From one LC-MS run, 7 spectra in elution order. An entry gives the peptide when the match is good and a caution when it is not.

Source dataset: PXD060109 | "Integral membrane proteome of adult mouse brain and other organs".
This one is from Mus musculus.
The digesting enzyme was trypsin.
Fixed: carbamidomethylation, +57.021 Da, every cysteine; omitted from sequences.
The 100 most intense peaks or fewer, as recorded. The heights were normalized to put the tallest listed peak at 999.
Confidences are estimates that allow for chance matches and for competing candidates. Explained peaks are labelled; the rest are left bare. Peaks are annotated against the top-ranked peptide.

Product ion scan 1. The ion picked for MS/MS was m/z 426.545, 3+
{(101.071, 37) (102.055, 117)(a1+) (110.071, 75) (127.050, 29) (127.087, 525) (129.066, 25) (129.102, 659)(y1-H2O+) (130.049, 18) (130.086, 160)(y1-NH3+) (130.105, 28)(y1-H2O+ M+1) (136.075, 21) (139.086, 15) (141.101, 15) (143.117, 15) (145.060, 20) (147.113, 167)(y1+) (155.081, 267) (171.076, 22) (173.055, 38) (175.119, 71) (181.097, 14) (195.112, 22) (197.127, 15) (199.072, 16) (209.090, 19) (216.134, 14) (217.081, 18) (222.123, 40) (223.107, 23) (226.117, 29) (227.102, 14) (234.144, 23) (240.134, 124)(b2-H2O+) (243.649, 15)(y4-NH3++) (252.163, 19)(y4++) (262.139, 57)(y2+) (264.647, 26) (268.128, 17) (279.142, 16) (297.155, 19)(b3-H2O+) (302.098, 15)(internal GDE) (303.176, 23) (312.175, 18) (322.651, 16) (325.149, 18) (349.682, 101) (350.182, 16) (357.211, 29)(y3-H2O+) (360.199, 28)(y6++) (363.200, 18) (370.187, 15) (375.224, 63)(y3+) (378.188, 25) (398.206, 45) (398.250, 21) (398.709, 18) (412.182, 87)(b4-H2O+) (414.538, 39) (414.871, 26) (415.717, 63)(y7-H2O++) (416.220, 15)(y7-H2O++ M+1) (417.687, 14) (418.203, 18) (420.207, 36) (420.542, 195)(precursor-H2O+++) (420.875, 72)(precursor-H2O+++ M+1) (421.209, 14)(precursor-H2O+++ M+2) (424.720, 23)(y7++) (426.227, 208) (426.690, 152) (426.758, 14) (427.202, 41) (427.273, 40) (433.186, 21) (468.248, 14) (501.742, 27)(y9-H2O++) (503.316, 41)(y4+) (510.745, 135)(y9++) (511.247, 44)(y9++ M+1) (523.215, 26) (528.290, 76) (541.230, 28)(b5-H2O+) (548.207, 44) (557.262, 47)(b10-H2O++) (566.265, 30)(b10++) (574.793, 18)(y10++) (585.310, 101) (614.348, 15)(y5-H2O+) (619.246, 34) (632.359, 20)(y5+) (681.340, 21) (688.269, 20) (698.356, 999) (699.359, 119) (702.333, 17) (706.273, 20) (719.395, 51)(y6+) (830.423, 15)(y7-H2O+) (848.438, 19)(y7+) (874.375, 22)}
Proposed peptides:
* EKGDESEKLDK	almost certain
Modified residues: none | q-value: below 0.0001

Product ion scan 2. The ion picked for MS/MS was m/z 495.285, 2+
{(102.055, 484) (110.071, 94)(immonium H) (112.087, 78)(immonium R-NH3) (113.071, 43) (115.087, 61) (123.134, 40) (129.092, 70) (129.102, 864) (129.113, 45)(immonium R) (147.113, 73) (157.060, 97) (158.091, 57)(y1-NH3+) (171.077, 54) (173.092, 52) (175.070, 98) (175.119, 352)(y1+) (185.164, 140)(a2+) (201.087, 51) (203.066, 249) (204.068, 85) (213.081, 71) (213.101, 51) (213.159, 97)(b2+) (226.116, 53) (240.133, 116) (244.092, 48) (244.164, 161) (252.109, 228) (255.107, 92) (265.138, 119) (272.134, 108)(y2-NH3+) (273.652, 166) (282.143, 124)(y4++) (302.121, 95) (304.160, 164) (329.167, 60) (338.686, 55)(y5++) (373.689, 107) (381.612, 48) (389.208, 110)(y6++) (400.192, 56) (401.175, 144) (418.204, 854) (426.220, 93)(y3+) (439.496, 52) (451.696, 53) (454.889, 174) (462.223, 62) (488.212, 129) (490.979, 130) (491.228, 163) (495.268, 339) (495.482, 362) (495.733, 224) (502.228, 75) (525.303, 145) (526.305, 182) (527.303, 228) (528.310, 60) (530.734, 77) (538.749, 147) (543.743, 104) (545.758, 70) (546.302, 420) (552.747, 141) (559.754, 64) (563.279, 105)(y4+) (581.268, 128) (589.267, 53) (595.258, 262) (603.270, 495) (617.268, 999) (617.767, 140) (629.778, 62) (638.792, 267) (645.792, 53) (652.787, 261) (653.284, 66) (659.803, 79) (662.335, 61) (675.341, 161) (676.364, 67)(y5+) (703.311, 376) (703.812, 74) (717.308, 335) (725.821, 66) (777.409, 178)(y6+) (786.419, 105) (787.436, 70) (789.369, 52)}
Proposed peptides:
* VLTLHHNR	highly likely
Modified residues: none | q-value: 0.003

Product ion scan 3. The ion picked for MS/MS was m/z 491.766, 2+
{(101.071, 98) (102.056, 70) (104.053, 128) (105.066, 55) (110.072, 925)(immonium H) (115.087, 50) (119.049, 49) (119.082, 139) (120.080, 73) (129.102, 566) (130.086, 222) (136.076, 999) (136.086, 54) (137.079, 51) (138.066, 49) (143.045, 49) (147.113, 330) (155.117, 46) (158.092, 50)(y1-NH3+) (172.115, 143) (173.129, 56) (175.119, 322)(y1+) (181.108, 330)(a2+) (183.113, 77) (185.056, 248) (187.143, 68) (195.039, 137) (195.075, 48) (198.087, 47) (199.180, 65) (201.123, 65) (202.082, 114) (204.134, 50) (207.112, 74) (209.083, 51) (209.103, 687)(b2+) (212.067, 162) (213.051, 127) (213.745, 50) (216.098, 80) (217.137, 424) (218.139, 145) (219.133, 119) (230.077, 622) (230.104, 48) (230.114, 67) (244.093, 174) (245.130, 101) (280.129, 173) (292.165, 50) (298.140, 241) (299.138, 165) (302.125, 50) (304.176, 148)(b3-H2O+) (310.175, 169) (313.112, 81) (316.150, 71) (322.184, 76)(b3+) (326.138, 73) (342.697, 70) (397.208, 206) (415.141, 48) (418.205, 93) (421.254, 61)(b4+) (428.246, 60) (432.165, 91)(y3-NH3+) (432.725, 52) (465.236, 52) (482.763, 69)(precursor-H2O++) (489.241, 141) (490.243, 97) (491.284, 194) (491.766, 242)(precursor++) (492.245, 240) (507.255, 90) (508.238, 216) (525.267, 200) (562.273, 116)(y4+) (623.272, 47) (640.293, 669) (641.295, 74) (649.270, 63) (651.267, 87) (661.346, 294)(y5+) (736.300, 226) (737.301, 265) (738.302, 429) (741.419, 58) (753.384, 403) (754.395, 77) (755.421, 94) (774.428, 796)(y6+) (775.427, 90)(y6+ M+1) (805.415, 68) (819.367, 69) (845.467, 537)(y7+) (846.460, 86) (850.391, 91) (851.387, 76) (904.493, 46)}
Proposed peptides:
* HAIVICNR	almost certain
Modified residues: only the fixed ones | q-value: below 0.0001

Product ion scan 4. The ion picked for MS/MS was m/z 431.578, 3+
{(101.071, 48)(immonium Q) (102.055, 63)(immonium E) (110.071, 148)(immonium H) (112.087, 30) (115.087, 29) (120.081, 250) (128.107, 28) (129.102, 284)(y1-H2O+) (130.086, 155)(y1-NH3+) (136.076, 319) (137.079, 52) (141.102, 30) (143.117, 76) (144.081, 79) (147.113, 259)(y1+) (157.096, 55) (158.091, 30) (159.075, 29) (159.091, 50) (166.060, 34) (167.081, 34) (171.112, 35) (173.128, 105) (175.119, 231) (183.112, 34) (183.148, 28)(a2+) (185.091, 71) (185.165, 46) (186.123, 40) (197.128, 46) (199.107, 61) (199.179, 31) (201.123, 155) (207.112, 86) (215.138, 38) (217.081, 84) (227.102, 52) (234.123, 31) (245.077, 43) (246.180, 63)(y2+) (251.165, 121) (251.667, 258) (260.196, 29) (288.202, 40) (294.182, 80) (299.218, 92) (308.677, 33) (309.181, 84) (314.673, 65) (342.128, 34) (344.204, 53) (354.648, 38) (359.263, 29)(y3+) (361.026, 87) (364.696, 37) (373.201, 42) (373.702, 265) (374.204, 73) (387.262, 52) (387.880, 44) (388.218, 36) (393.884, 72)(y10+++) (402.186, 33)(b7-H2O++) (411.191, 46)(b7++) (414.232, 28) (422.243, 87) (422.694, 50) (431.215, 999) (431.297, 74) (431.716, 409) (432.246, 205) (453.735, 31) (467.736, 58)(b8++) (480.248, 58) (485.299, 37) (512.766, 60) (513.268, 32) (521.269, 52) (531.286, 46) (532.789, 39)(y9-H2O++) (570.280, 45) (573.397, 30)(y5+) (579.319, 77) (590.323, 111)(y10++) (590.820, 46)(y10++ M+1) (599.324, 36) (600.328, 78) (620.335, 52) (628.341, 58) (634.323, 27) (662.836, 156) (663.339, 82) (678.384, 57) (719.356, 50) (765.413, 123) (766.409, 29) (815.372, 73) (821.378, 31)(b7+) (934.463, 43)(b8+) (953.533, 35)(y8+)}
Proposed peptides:
* IPEDQHTLLVK	almost certain
Modified residues: none | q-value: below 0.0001

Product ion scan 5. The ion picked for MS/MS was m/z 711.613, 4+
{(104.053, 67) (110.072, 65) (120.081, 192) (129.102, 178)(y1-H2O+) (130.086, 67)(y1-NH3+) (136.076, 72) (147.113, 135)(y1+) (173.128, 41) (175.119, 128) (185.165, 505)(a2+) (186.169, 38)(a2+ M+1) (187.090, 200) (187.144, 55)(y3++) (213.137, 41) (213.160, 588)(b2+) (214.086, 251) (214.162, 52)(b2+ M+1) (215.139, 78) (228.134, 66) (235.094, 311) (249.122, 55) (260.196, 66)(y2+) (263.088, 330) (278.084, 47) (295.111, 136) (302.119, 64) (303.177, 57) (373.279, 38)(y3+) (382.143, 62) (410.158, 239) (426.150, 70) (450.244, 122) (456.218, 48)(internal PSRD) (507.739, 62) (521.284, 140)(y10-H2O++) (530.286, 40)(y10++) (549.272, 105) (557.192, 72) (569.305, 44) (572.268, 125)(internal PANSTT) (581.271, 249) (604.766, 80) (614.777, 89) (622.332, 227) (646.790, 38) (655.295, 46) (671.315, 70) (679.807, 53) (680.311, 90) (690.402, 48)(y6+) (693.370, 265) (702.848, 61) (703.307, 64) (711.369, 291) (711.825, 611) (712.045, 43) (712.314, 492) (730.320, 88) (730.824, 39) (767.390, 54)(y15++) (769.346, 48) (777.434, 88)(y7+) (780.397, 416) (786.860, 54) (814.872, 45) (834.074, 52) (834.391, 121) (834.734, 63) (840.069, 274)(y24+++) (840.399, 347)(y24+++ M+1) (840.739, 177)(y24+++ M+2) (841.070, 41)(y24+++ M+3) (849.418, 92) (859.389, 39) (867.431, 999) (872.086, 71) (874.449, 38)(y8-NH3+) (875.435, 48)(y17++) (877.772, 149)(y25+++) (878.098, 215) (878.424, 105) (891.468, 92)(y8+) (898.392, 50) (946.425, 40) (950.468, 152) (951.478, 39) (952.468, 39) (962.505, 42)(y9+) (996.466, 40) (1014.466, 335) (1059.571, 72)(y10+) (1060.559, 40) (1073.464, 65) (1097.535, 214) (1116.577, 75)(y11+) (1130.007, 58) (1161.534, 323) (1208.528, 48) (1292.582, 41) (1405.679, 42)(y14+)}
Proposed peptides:
* LVIPSRDPTDESKDSSGPANSTTDLLK	almost certain
Modified residues: none | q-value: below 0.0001
Likely interfering peptide: MMFM[Oxidation]SSATAFQR, charge 2, m/z 712.31; its peaks: 175.12 (y1+); 263.09 (b2+); 303.18 (y2+); 410.16 (b3+); 450.24 (y3+); 557.19 (b4+); 622.33 (y5+); 693.37 (y6+); 780.40 (y7+); 867.43 (y8+); 1014.47 (y9+); 1161.53 (y10+); 1292.58 (y11+)

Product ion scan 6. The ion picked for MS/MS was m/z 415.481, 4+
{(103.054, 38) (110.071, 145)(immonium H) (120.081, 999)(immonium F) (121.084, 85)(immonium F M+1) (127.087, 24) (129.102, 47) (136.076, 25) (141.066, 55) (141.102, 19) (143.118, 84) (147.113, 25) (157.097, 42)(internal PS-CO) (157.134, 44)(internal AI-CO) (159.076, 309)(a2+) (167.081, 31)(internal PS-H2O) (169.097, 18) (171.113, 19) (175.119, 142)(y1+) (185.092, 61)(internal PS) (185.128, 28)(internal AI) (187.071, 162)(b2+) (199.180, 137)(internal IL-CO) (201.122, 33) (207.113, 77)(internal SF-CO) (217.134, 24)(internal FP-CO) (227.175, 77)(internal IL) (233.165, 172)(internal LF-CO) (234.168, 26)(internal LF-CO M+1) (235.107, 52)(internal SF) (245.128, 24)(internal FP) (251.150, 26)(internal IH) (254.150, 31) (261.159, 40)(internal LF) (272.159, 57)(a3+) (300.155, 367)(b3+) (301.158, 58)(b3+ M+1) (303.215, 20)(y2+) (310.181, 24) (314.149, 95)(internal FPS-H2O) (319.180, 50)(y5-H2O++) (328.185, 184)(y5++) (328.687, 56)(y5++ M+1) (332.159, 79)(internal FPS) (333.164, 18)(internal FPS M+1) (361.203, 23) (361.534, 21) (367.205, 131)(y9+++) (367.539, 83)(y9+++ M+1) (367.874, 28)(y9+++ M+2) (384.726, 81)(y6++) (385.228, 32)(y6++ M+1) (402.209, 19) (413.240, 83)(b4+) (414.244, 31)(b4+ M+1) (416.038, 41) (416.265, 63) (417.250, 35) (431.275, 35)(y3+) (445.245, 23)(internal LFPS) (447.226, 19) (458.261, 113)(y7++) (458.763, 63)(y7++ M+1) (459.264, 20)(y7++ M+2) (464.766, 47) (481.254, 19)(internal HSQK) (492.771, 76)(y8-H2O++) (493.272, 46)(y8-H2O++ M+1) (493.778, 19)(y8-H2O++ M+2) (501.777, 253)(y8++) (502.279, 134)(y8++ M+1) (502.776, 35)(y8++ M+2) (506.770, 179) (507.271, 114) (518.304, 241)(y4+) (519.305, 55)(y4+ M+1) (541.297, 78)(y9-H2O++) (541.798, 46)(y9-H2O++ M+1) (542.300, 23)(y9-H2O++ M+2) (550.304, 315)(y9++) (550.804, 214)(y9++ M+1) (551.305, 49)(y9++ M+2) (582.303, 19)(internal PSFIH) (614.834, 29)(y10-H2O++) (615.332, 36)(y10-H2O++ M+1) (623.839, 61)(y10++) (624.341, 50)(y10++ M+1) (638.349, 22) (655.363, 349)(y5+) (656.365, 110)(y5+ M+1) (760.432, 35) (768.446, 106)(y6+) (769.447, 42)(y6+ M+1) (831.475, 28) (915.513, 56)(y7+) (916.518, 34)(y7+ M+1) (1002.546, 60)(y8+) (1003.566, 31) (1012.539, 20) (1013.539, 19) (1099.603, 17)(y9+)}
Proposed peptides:
* DAILFPSFIHSQKR	about even
* DALLFPSFIHSQKR	about even

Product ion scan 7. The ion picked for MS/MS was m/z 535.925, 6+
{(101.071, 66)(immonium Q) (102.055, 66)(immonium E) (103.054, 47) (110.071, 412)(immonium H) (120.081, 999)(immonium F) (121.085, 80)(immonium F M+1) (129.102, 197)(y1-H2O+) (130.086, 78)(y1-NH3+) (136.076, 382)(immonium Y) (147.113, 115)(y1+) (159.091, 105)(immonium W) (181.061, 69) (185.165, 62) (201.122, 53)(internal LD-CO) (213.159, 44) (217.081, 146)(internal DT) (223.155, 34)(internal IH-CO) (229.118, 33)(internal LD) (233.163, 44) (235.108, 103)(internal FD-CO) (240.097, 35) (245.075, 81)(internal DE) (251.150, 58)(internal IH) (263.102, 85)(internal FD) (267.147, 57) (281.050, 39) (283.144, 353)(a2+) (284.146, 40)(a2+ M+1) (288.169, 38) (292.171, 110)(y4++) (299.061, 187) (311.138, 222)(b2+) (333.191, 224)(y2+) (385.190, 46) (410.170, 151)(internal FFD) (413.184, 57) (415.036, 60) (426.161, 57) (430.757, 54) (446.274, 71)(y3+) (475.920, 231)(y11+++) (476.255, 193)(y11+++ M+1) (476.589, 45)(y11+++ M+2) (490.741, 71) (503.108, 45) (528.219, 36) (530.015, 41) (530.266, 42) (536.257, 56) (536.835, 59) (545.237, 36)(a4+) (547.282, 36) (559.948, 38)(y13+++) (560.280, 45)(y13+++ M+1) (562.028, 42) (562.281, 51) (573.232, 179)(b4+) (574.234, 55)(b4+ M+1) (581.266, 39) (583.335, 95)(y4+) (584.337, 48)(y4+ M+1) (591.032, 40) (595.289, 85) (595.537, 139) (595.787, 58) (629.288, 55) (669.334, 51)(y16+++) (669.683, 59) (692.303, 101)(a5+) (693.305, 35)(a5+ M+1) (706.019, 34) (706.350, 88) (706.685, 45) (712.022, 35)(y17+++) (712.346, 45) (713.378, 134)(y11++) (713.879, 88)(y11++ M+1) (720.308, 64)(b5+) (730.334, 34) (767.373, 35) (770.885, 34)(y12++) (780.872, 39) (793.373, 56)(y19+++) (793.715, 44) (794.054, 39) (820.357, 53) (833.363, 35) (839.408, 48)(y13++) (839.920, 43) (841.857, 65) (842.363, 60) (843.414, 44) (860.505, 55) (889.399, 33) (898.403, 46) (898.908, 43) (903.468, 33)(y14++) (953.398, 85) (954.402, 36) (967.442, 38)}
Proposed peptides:
* YFFDFLDEQAEKHDIRDEDTIHIWK	almost certain
Modified residues: none | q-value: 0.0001